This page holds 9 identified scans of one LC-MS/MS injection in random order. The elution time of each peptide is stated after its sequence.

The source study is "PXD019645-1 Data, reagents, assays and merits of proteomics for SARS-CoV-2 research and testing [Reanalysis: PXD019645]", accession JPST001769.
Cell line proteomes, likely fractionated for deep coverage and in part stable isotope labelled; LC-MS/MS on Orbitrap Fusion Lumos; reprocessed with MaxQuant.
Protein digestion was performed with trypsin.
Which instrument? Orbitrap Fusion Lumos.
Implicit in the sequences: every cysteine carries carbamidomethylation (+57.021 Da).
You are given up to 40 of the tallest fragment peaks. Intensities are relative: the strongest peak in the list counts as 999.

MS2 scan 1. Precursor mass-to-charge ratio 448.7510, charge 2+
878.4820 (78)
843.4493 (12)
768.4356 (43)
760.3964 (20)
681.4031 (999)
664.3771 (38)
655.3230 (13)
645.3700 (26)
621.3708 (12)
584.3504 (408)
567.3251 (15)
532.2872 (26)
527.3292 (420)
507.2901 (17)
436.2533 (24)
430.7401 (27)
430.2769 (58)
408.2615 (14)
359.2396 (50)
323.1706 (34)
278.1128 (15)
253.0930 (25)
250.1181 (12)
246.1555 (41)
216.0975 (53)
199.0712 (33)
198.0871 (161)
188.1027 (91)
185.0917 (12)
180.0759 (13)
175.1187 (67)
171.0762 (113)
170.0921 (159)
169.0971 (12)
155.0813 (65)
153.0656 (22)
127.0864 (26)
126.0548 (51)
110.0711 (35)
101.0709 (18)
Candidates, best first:
* QSPGPALAR (0.99)
Identified fragments:
878.4820 (78) [?]
843.4493 (12) [?]
768.4356 (43) [y8]
760.3964 (20) [?]
681.4031 (999) [y7]
664.3771 (38) [y7-NH3]
655.3230 (13) [?]
645.3700 (26) [?]
621.3708 (12) [?]
584.3504 (408) [y6]
567.3251 (15) [y6-NH3]
532.2872 (26) [?]
527.3292 (420) [y5]
507.2901 (17) [PGPALA internal]
436.2533 (24) [PGPAL internal]
430.7401 (27) [?]
430.2769 (58) [y4]
408.2615 (14) [?]
359.2396 (50) [y3]
323.1706 (34) [PGPA internal]
278.1128 (15) [?]
253.0930 (25) [?]
250.1181 (12) [?]
246.1555 (41) [y2]
216.0975 (53) [b2]
199.0712 (33) [b2-NH3]
198.0871 (161) [b2-H2O]
188.1027 (91) [a2]
185.0917 (12) [SP internal]
180.0759 (13) [?]
175.1187 (67) [y1]
171.0762 (113) [?]
170.0921 (159) [?]
169.0971 (12) [PA internal]
155.0813 (65) [PG internal]
153.0656 (22) [?]
127.0864 (26) [PG-CO internal]
126.0548 (51) [?]
110.0711 (35) [?]
101.0709 (18) [a1]
Recorded at 4.4 min

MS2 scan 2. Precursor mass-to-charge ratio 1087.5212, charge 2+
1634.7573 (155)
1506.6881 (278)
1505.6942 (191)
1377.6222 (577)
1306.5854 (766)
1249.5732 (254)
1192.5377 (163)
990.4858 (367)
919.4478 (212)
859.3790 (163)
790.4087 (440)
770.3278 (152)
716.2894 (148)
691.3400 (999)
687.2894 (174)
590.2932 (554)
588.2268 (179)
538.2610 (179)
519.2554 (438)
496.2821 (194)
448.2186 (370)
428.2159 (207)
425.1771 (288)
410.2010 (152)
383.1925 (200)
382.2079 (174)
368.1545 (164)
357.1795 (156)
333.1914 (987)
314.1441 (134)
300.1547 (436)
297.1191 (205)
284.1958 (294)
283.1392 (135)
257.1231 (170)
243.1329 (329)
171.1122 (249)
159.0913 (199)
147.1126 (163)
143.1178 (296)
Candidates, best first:
* GILEGAGAGAAGGSDAEVTAADWK (0.99)
Identified fragments:
1634.7573 (155) [?]
1506.6881 (278) [y16 isotope]
1505.6942 (191) [y16]
1377.6222 (577) [y14]
1306.5854 (766) [y13]
1249.5732 (254) [y12]
1192.5377 (163) [y11]
990.4858 (367) [y9]
919.4478 (212) [y8]
859.3790 (163) [?]
790.4087 (440) [y7]
770.3278 (152) [?]
716.2894 (148) [?]
691.3400 (999) [y6]
687.2894 (174) [?]
590.2932 (554) [y5]
588.2268 (179) [?]
538.2610 (179) [?]
519.2554 (438) [y4]
496.2821 (194) [?]
448.2186 (370) [y3]
428.2159 (207) [?]
425.1771 (288) [?]
410.2010 (152) [?]
383.1925 (200) [?]
382.2079 (174) [?]
368.1545 (164) [?]
357.1795 (156) [?]
333.1914 (987) [y2]
314.1441 (134) [?]
300.1547 (436) [LEG internal]
297.1191 (205) [?]
284.1958 (294) [b3]
283.1392 (135) [?]
257.1231 (170) [GAGA internal]
243.1329 (329) [LE internal]
171.1122 (249) [b2]
159.0913 (199) [immonium W]
147.1126 (163) [y1]
143.1178 (296) [a2]
Recorded at 11.5 min

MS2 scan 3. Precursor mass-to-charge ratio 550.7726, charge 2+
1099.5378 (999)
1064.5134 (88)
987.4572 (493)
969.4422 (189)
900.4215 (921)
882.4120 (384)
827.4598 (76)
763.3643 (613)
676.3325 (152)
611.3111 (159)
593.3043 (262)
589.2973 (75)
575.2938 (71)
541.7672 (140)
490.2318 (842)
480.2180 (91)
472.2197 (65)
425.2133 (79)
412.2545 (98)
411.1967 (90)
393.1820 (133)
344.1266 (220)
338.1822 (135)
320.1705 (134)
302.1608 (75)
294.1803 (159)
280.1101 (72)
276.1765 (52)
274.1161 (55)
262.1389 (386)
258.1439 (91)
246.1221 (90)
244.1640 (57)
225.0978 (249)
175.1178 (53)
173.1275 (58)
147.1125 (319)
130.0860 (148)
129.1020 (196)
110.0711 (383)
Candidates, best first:
* LSHSSVPMDK (0.99)
Identified fragments:
1099.5378 (999) [?]
1064.5134 (88) [?]
987.4572 (493) [y9]
969.4422 (189) [y9-H2O]
900.4215 (921) [y8]
882.4120 (384) [y8-H2O]
827.4598 (76) [?]
763.3643 (613) [y7]
676.3325 (152) [y6]
611.3111 (159) [b6]
593.3043 (262) [b6-H2O]
589.2973 (75) [y5]
575.2938 (71) [?]
541.7672 (140) [p-H2O++]
490.2318 (842) [y4]
480.2180 (91) [?]
472.2197 (65) [y4-H2O]
425.2133 (79) [b4]
412.2545 (98) [?]
411.1967 (90) [b8-H2O++]
393.1820 (133) [y3]
344.1266 (220) [PMD internal]
338.1822 (135) [b3]
320.1705 (134) [b3-H2O]
302.1608 (75) [?]
294.1803 (159) [?]
280.1101 (72) [?]
276.1765 (52) [?]
274.1161 (55) [?]
262.1389 (386) [y2]
258.1439 (91) [?]
246.1221 (90) [?]
244.1640 (57) [?]
225.0978 (249) [SH internal]
175.1178 (53) [?]
173.1275 (58) [a2]
147.1125 (319) [y1]
130.0860 (148) [y1-NH3]
129.1020 (196) [y1-H2O]
110.0711 (383) [immonium H]
Recorded at 3.4 min

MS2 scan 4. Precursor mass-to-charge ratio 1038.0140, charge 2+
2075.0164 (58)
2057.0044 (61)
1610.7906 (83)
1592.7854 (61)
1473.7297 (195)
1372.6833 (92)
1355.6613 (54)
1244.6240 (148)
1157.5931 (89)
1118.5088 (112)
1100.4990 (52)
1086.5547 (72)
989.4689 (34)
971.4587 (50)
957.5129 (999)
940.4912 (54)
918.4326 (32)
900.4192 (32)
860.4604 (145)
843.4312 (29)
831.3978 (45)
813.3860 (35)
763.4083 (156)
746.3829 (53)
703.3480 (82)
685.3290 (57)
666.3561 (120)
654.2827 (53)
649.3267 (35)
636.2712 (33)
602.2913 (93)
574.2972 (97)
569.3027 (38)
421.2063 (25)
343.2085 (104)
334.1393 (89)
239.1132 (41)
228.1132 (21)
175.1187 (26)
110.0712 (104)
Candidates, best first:
* YSTLHTQSAEPPPPPEPAR (0.99)
Identified fragments:
2075.0164 (58) [p]
2057.0044 (61) [?]
1610.7906 (83) [y15]
1592.7854 (61) [y15-H2O]
1473.7297 (195) [y14]
1372.6833 (92) [y13]
1355.6613 (54) [y13-NH3]
1244.6240 (148) [y12]
1157.5931 (89) [y11]
1118.5088 (112) [b10]
1100.4990 (52) [b10-H2O]
1086.5547 (72) [y10]
989.4689 (34) [b9]
971.4587 (50) [b9-H2O]
957.5129 (999) [y9]
940.4912 (54) [y9-NH3]
918.4326 (32) [b8]
900.4192 (32) [b8-H2O]
860.4604 (145) [y8]
843.4312 (29) [y8-NH3]
831.3978 (45) [b7]
813.3860 (35) [b7-H2O]
763.4083 (156) [y7]
746.3829 (53) [y7-NH3]
703.3480 (82) [?]
685.3290 (57) [b6-H2O]
666.3561 (120) [y6]
654.2827 (53) [?]
649.3267 (35) [y6-NH3]
636.2712 (33) [?]
602.2913 (93) [b5]
574.2972 (97) [a5]
569.3027 (38) [y5]
421.2063 (25) [EPPP internal]
343.2085 (104) [y3]
334.1393 (89) [b3-H2O]
239.1132 (41) [HT internal]
228.1132 (21) [?]
175.1187 (26) [y1]
110.0712 (104) [immonium H]
Recorded at 6.4 min

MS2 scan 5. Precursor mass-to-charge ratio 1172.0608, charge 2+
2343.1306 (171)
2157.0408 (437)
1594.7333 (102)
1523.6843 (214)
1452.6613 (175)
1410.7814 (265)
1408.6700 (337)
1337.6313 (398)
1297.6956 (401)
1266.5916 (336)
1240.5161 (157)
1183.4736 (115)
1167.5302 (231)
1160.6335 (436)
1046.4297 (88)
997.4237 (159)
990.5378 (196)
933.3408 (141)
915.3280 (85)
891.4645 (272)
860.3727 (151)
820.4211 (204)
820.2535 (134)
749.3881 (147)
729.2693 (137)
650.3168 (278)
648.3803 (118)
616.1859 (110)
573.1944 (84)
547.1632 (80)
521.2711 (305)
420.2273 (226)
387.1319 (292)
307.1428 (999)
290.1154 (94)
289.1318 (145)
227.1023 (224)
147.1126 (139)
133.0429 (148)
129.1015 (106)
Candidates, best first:
* ADPECCSILHGLVAAVETLCK (0.99)
Identified fragments:
2343.1306 (171) [?]
2157.0408 (437) [y19]
1594.7333 (102) [b15]
1523.6843 (214) [b14]
1452.6613 (175) [b13]
1410.7814 (265) [y13]
1408.6700 (337) [?]
1337.6313 (398) [?]
1297.6956 (401) [y12]
1266.5916 (336) [?]
1240.5161 (157) [b11]
1183.4736 (115) [b10]
1167.5302 (231) [?]
1160.6335 (436) [y11]
1046.4297 (88) [b9]
997.4237 (159) [?]
990.5378 (196) [y9]
933.3408 (141) [b8]
915.3280 (85) [b8-H2O]
891.4645 (272) [y8]
860.3727 (151) [?]
820.4211 (204) [y7]
820.2535 (134) [b7]
749.3881 (147) [y6]
729.2693 (137) [?]
650.3168 (278) [y5]
648.3803 (118) [?]
616.1859 (110) [?]
573.1944 (84) [b5]
547.1632 (80) [PECC internal]
521.2711 (305) [y4]
420.2273 (226) [y3]
387.1319 (292) [PEC internal]
307.1428 (999) [y2]
290.1154 (94) [y2-NH3]
289.1318 (145) [y2-H2O]
227.1023 (224) [PE internal]
147.1126 (139) [y1]
133.0429 (148) [immonium C(cam)]
129.1015 (106) [y1-H2O]
Recorded at 16.5 min

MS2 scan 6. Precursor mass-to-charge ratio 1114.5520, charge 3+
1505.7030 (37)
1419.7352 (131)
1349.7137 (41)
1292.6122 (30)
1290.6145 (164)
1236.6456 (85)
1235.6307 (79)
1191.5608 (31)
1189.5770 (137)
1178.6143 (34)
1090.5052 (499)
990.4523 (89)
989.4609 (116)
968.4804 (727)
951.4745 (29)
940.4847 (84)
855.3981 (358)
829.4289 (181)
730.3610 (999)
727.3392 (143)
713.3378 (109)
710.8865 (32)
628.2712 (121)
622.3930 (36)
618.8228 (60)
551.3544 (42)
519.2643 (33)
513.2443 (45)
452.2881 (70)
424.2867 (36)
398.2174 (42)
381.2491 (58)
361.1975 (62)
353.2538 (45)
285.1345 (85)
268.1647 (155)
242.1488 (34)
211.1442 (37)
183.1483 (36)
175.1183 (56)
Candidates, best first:
* HFIDDVQLPLGLAVASCSQTVTCVPNGTWR (0.99)
Identified fragments:
1505.7030 (37) [y13]
1419.7352 (131) [?]
1349.7137 (41) [?]
1292.6122 (30) [?]
1290.6145 (164) [y11]
1236.6456 (85) [?]
1235.6307 (79) [b11]
1191.5608 (31) [?]
1189.5770 (137) [y10]
1178.6143 (34) [b10]
1090.5052 (499) [y9]
990.4523 (89) [?]
989.4609 (116) [y8]
968.4804 (727) [b8]
951.4745 (29) [?]
940.4847 (84) [a8]
855.3981 (358) [b7]
829.4289 (181) [y7]
730.3610 (999) [y6]
727.3392 (143) [b6]
713.3378 (109) [y6-NH3]
710.8865 (32) [?]
628.2712 (121) [b5]
622.3930 (36) [?]
618.8228 (60) [?]
551.3544 (42) [PLGLAV internal]
519.2643 (33) [y4]
513.2443 (45) [b4]
452.2881 (70) [QLPL internal]
424.2867 (36) [?]
398.2174 (42) [b3]
381.2491 (58) [LPLG internal]
361.1975 (62) [y2]
353.2538 (45) [?]
285.1345 (85) [b2]
268.1647 (155) [PLG internal]
242.1488 (34) [QL internal]
211.1442 (37) [LP internal]
183.1483 (36) [LP-CO internal]
175.1183 (56) [y1]
Recorded at 16.0 min

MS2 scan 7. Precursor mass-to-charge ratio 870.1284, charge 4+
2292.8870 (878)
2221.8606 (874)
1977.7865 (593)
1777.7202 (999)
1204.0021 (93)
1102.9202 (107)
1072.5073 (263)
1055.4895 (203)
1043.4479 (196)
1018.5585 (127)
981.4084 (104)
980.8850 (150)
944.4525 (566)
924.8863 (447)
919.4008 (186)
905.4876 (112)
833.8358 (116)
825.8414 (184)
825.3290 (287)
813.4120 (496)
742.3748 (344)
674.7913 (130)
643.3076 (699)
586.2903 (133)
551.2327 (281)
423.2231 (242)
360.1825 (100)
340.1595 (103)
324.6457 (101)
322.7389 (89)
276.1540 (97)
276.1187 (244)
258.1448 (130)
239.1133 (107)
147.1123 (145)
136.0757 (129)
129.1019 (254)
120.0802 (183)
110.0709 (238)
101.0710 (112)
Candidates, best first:
* HGQNNPVGDYEHADDQAEEDALQMAVGYFEK (0.99)
Identified fragments:
2292.8870 (878) [b21]
2221.8606 (874) [b20]
1977.7865 (593) [b18]
1777.7202 (999) [b16]
1204.0021 (93) [?]
1102.9202 (107) [b20-NH3++]
1072.5073 (263) [y9]
1055.4895 (203) [y9-NH3]
1043.4479 (196) [?]
1018.5585 (127) [?]
981.4084 (104) [?]
980.8850 (150) [b18-NH3++]
944.4525 (566) [y8]
924.8863 (447) [b17++]
919.4008 (186) [b9]
905.4876 (112) [?]
833.8358 (116) [?]
825.8414 (184) [?]
825.3290 (287) [b15++]
813.4120 (496) [y7]
742.3748 (344) [y6]
674.7913 (130) [b12++]
643.3076 (699) [y5]
586.2903 (133) [y4]
551.2327 (281) [b5]
423.2231 (242) [y3]
360.1825 (100) [?]
340.1595 (103) [?]
324.6457 (101) [b6++]
322.7389 (89) [?]
276.1540 (97) [y2]
276.1187 (244) [b5++]
258.1448 (130) [y2-H2O]
239.1133 (107) [?]
147.1123 (145) [y1]
136.0757 (129) [immonium Y]
129.1019 (254) [y1-H2O]
120.0802 (183) [immonium F]
110.0709 (238) [immonium H]
101.0710 (112) [immonium Q]
Recorded at 14.3 min

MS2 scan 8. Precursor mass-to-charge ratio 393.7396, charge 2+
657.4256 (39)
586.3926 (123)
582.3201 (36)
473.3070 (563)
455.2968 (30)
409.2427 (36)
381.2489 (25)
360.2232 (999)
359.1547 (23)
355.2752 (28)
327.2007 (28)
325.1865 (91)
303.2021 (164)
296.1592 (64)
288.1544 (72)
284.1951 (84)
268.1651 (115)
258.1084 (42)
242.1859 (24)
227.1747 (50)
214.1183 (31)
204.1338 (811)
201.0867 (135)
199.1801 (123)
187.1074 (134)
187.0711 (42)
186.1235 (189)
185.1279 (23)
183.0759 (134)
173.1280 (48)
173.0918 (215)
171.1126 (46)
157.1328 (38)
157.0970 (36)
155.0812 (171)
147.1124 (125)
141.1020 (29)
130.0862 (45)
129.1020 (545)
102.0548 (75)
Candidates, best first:
* EAIIGVGK (0.99)
Identified fragments:
657.4256 (39) [y7]
586.3926 (123) [y6]
582.3201 (36) [?]
473.3070 (563) [y5]
455.2968 (30) [?]
409.2427 (36) [b4-H2O]
381.2489 (25) [?]
360.2232 (999) [y4]
359.1547 (23) [?]
355.2752 (28) [?]
327.2007 (28) [IGVG internal]
325.1865 (91) [?]
303.2021 (164) [y3]
296.1592 (64) [b3-H2O]
288.1544 (72) [?]
284.1951 (84) [IIG internal]
268.1651 (115) [?]
258.1084 (42) [?]
242.1859 (24) [?]
227.1747 (50) [II internal]
214.1183 (31) [GVG internal]
204.1338 (811) [y2]
201.0867 (135) [b2]
199.1801 (123) [II-CO internal]
187.1074 (134) [y2-NH3]
187.0711 (42) [?]
186.1235 (189) [y2-H2O]
185.1279 (23) [AI internal]
183.0759 (134) [b2-H2O]
173.1280 (48) [?]
173.0918 (215) [a2]
171.1126 (46) [IG internal]
157.1328 (38) [AI-CO internal]
157.0970 (36) [GV internal]
155.0812 (171) [?]
147.1124 (125) [y1]
141.1020 (29) [?]
130.0862 (45) [y1-NH3]
129.1020 (545) [y1-H2O]
102.0548 (75) [a1]
Recorded at 6.9 min

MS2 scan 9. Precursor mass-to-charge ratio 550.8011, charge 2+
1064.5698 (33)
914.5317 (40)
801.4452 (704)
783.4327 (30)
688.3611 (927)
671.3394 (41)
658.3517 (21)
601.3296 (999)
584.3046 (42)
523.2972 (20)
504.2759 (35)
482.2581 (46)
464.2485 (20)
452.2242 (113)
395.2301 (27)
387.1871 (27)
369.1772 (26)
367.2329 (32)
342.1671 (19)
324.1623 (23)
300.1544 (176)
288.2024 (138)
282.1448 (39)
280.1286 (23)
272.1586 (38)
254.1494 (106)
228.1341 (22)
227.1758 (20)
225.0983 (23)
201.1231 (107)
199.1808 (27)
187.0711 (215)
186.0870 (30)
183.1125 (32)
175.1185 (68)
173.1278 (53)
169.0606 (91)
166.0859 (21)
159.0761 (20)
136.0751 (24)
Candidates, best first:
* EGILSPSELR (0.99)
Identified fragments:
1064.5698 (33) [?]
914.5317 (40) [y8]
801.4452 (704) [y7]
783.4327 (30) [y7-H2O]
688.3611 (927) [y6]
671.3394 (41) [y6-NH3]
658.3517 (21) [?]
601.3296 (999) [y5]
584.3046 (42) [y5-NH3]
523.2972 (20) [?]
504.2759 (35) [y4]
482.2581 (46) [b5-H2O]
464.2485 (20) [?]
452.2242 (113) [?]
395.2301 (27) [b4-H2O]
387.1871 (27) [?]
369.1772 (26) [?]
367.2329 (32) [?]
342.1671 (19) [?]
324.1623 (23) [?]
300.1544 (176) [b3]
288.2024 (138) [y2]
282.1448 (39) [b3-H2O]
280.1286 (23) [?]
272.1586 (38) [a3]
254.1494 (106) [?]
228.1341 (22) [?]
227.1758 (20) [IL internal]
225.0983 (23) [?]
201.1231 (107) [LS internal]
199.1808 (27) [IL-CO internal]
187.0711 (215) [b2]
186.0870 (30) [?]
183.1125 (32) [LS-H2O internal]
175.1185 (68) [y1]
173.1278 (53) [LS-CO internal]
169.0606 (91) [b2-H2O]
166.0859 (21) [?]
159.0761 (20) [a2]
136.0751 (24) [?]
Recorded at 9.8 min